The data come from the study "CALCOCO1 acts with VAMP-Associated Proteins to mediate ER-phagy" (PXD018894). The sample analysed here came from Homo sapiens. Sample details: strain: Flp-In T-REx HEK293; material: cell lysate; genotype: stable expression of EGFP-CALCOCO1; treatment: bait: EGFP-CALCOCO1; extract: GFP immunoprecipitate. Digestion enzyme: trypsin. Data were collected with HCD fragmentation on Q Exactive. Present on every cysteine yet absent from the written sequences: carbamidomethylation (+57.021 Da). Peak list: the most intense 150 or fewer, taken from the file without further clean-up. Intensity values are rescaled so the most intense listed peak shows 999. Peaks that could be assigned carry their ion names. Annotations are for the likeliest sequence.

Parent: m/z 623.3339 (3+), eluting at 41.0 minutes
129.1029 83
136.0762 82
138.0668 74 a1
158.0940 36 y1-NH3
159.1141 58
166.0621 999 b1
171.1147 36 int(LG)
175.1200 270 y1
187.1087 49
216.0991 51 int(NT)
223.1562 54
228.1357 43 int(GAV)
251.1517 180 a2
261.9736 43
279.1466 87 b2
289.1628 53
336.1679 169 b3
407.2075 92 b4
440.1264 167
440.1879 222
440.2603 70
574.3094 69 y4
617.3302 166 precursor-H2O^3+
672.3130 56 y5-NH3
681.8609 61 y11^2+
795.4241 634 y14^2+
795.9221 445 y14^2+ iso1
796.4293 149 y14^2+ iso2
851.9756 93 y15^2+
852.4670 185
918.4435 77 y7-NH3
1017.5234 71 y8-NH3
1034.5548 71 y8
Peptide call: (fo)-HLGAVNTIVFVDENRR
Chance of being right: 0.90
Molecular formula: C81H130N26O25
Precursor error: +5.3 ppm
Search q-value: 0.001
Neutral mass: 1866.980 Da